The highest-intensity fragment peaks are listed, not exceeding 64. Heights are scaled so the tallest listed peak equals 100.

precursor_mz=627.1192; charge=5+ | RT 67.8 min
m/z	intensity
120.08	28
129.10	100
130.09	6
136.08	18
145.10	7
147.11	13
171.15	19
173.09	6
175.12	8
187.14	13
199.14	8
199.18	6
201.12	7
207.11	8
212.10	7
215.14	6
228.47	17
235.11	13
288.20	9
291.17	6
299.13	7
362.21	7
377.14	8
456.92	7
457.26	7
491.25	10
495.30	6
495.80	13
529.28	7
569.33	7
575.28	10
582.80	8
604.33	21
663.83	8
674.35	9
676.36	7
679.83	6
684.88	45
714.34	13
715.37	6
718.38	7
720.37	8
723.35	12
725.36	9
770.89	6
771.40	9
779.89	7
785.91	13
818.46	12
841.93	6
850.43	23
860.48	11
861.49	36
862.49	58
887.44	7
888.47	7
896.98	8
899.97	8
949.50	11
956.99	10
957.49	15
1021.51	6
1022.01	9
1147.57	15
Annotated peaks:
y11 2+	684.88
F immonium	120.08
y14 2+	850.43
a2	171.15
y16 2+ M+1	957.49
y13 2+	785.91
y16 2+	956.99
b6	575.28
y2	288.20
y17 2+ M+1	1022.01
b7	674.35
y15 2+	899.97
y1	175.12
b2	199.14
y11 3+ M+1	457.26
y11 3+	456.92
y17 2+	1021.51
y14-NH3 2+	841.93
Matches:
  VVGGFDVLTAMENVESDPKTDRPKEEIR	highly likely, 90%
Molecular formula: C134H219N37O47S
Precursor error: -0.3 ppm
Explained intensity: 29%
Bond coverage: 11 of 27
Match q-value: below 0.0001
From protein: RING-type E3 ubiquitin-protein ligase PPIL2 (PPIL2, Q13356)
Protein positions: 400-427
Protein's organism: Homo sapiens
Precursor neutral mass: 3130.560 Da
Order taken from the database: G3-D6, L8-M11, S16-D17, P18-E26
Apparently also in the isolation window: SFTPHQQAHIPNSIMTILEASGK/4 at m/z 627.57, with y1 147.11, b2 235.11, y3 291.17, y4 362.21, y5 491.25, y6 604.33, y8 818.46, b10 1147.57

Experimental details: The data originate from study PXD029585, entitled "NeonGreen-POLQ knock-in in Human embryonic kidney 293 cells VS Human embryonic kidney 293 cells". The sample was obtained from Homo sapiens. Sample details: strain: HEK-293T; material: nuclear extract; extract: mNeonGreen-Trap immunoprecipitation. Digestion protease: trypsin. The spectra come from Orbitrap Exploris 480, and fragmentation was by HCD.